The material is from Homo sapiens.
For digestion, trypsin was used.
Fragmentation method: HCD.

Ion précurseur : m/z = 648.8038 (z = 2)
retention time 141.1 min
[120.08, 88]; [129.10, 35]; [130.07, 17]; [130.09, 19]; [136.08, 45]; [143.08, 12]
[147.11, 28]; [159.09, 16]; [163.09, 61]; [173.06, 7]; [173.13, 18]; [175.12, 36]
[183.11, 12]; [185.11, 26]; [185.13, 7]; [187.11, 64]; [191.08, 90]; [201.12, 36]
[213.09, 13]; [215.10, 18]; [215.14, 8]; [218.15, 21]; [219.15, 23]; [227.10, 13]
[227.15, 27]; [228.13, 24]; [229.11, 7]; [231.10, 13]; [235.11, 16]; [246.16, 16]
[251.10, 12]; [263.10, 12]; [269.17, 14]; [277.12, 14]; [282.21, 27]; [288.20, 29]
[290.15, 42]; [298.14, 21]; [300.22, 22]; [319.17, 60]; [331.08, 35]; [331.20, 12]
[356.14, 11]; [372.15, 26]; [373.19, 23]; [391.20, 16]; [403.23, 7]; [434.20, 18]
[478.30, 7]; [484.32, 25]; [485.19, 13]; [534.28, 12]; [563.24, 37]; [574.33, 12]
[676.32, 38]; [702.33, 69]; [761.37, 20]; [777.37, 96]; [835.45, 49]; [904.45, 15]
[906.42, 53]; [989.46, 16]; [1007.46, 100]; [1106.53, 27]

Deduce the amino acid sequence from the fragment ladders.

The precursor ion at m/z 648.8038 carries charge 2+, so its neutral mass is 1295.593 Da.

Reading the y ions from the C-terminus, with water plus a proton (19.018) as the start:
y1 175.12: +156.10 = R
y3 319.17: +144.05 = a gap consistent with G + S
y4 434.20: +115.03 = D
y5 563.24: +129.04 = E
y6 676.32: +113.08 = L/I
y7 777.37: +101.05 = T
y8 906.42: +129.05 = E
y9 1007.46: +101.04 = T
y10 1106.53: +99.07 = V
Step from the final y ion to the whole peptide (MH+): 190.07 = F with the terminal +43.01

b ladder, starting at 1.007 for a proton, read from the N-terminus:
b1 191.08: +190.07 = F with the terminal +43.01
b2 290.15: +99.07 = V
b3 391.20: +101.05 = T

Reading, N- to C-terminus: (+43.01)-FVTETLED(144.05 Da)R (unresolved stretches are given as masses). Read L as L or I.

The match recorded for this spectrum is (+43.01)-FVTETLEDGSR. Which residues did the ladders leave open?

Gap 144.05 -> GS (144.053)
Calculated mass 1295.599 Da; observed 1295.593 Da.

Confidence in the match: 99%
Ion assignments: 175.12 (y1); 319.17 (y3); 434.20 (y4); 563.24 (y5); 676.32 (y6); 777.37 (y7); 906.42 (y8); 1007.46 (y9); 1106.53 (y10); 191.08 (b1); 290.15 (b2); 391.20 (b3); 989.46 (y9-H2O); 373.19 (b3-H2O); 163.09 (a1); 173.06 (internal-DG); 173.13 (internal-VT-CO); 183.11 (internal-VT-H2O); 201.12 (internal-VT); 213.09 (internal-TE-H2O); 215.14 (internal-TL); 231.10 (internal-TE); 120.08 (Imm-F)